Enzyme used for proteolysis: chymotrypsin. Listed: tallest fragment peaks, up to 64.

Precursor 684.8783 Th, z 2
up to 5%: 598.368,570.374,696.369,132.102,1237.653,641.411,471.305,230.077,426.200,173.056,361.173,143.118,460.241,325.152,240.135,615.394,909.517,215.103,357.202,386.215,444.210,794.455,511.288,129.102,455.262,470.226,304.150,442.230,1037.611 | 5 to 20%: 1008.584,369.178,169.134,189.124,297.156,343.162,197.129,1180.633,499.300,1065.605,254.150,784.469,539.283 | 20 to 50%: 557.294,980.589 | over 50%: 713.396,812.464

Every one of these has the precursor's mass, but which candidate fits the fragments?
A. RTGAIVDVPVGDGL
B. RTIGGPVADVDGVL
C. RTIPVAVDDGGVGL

Answer: A (RTGAIVDVPVGDGL).

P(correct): 99%
Ions assigned: 132.102 = y1 | 169.134 = internal VP-CO | 173.056 = internal GD | 189.124 = y2 | 197.129 = internal VP | 215.103 = internal VD | 230.077 = internal GDG | 254.150 = internal PVG | 304.150 = y3 | 343.162 = y4-H2O | 357.202 = b7^2 | 361.173 = y4 | 369.178 = internal PVGD | 386.215 = b4 | 426.200 = internal PVGDG | 442.230 = y5-H2O | 455.262 = b9^2 | 460.241 = y5 | 471.305 = a5 | 499.300 = b5 | 539.283 = y6-H2O | 557.294 = y6 | 570.374 = a6 | 598.368 = b6 | 696.369 = b7-NH3 | 713.396 = b7 | 784.469 = a8 | 794.455 = b8-H2O | 812.464 = b8 | 909.517 = b9 | 980.589 = a10 | 1008.584 = b10 | 1037.611 = a11 | 1065.605 = b11 | 1180.633 = b12 | 1237.653 = b13